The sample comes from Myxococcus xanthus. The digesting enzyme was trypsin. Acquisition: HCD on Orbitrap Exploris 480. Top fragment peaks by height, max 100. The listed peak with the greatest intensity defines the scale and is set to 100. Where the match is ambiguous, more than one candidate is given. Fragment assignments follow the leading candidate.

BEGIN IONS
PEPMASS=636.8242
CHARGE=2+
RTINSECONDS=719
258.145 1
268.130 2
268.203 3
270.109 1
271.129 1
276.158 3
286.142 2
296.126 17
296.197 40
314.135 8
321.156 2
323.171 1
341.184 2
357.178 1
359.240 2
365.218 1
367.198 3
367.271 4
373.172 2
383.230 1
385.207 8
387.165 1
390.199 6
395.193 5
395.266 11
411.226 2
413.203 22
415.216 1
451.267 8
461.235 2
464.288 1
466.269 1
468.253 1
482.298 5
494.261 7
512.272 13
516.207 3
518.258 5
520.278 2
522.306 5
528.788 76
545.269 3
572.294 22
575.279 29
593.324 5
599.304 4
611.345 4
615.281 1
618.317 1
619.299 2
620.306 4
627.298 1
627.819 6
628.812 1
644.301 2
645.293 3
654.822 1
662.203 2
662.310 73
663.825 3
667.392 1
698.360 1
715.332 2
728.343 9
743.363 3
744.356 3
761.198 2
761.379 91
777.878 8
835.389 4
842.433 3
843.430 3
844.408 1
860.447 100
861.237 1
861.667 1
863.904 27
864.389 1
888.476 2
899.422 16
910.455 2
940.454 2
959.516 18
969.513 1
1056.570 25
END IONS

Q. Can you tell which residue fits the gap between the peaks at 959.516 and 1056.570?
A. The peaks are 97.054 apart, matching proline (P) with residue mass 97.053.

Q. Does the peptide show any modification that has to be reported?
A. No.

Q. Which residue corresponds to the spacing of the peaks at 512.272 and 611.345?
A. A difference of 99.073 is observed; it matches valine (V), residue mass 99.068.

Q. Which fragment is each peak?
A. y2-H2O (258.145) | y2 (276.158) | a3 (286.142) | b3-H2O (296.126) | int. PVV (296.197) | b3 (314.135) | y3-NH3 (373.172) | a4 (385.207) | y3 (390.199) | b4-H2O (395.193) | int. PVVV (395.266) | b4 (413.203) | y4 (461.235) | int. PVVVS (482.298) | b5-H2O (494.261) | b5 (512.272) | y5 (518.258) | y11-NH3^2 (520.278) | y11^2 (528.788) | y6 (575.279) | b6-H2O (593.324) | b6 (611.345) | parent-H2O^2 (627.819) | y7-H2O (644.301) | y7 (662.310) | y8-H2O (743.363) | y8-NH3 (744.356) | y8 (761.379) | y9-H2O (842.433) | y9 (860.447) | y10 (959.516) | y11 (1056.570)

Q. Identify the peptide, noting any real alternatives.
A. DTPVVVSGGANEK - high, 99%

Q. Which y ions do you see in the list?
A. y2, y3, y4, y5, y6, y7, y8, y9, y10 and y11.